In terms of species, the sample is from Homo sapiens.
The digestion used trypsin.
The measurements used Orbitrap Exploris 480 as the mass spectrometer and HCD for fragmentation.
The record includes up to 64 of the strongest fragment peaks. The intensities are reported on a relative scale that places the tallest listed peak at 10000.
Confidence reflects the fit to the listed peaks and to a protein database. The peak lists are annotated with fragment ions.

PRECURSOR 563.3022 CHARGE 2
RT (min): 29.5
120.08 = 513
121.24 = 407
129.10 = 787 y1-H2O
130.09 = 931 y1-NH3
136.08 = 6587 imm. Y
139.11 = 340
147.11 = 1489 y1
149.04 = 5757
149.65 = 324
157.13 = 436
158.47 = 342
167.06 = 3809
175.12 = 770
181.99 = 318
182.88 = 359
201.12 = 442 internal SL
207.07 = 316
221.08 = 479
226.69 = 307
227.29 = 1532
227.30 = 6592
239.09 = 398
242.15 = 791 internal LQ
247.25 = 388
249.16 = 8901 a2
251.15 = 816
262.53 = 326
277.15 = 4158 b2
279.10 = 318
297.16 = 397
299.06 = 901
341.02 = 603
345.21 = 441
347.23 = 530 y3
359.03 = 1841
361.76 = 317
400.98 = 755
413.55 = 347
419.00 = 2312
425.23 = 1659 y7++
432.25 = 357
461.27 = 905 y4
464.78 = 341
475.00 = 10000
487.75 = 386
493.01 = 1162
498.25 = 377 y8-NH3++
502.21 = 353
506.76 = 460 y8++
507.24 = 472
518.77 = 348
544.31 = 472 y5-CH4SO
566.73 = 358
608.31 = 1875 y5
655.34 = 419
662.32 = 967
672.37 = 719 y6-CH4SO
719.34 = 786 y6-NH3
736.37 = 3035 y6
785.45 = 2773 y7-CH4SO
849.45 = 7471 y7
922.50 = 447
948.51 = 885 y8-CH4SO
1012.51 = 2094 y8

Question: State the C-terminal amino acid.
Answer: Lysine (K).

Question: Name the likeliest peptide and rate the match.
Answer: LYLQM[Oxidation]NSLK, 99%

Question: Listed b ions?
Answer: b2.

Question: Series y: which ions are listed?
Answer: y1, y3, y4, y5, y6, y7 and y8.